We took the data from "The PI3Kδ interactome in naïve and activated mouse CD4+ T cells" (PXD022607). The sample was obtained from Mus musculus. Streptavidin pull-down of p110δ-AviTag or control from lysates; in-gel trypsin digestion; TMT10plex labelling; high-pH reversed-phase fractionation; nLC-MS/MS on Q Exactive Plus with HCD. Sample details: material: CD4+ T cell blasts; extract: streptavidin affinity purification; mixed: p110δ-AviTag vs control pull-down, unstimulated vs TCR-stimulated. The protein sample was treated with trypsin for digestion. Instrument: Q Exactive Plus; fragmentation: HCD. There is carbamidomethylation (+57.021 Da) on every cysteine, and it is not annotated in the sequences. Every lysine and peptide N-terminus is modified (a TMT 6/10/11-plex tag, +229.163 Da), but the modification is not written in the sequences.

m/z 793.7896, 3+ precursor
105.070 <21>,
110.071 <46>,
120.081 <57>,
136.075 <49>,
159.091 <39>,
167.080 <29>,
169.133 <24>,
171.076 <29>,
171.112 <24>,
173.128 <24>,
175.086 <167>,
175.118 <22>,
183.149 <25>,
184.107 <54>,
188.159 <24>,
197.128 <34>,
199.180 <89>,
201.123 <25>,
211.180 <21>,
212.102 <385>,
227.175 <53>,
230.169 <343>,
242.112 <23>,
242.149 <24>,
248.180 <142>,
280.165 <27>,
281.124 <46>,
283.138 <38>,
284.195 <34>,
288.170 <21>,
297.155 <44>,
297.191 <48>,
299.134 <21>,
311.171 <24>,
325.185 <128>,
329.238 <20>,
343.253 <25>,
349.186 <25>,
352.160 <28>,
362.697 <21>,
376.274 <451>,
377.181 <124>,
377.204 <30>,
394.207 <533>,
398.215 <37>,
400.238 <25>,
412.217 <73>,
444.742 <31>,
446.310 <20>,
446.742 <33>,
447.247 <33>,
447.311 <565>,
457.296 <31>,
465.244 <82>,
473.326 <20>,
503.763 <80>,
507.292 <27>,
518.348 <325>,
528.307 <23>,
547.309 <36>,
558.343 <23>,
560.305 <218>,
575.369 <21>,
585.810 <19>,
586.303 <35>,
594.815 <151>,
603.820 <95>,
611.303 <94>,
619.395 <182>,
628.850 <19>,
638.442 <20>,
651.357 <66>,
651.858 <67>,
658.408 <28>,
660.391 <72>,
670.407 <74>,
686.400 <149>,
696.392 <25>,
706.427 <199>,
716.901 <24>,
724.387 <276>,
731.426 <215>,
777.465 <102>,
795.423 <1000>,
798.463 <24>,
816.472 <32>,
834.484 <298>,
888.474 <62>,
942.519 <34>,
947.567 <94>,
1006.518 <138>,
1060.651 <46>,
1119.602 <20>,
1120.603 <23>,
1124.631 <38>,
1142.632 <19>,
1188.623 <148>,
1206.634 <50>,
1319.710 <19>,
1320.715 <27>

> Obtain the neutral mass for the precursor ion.
Taking the proton mass 1.00728 off the m/z and then multiplying by 3 gives 2378.347 Da.

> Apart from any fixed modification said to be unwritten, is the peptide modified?
The answer is yes: oxidation on M1.

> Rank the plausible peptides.
  M(+15.99)SFIAPNLSIIIGASTAAK: confident, 99%

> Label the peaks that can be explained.
120.081: F immonium; 171.112: internal-IG; 173.128: internal-LS-CO; 184.107: internal-PN-CO; 199.180: internal-II-CO; 201.123: internal-LS; 212.102: internal-PN; 227.175: internal-II; 230.169: intact tag; 242.149: internal-IGA; 283.138: internal-APN; 284.195: internal-IIG; 325.185: internal-PNL; 376.274: y1; 377.204: b1; 400.238: b2-CH4SO; 412.217: internal-PNLS; 447.311: y2; 518.348: y3; 547.309: b3-CH4SO; 611.303: b3; 619.395: y4; 660.391: b4-CH4SO; 696.392: a4; 706.427: y5; 724.387: b4; 731.426: b5-CH4SO; 777.465: y6; 795.423: b5; 816.472: y7-H2O; 834.484: y7; 942.519: b7-CH4SO; 947.567: y8; 1006.518: b7; 1060.651: y9; 1119.602: b8; 1120.603: b8+i; 1142.632: b9-CH4SO; 1188.623: b9-H2O; 1206.634: b9; 1319.710: b10; 1320.715: b10+i

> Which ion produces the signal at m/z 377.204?
mz=377.204; ion=b1; description=the first residue (M), charge 1+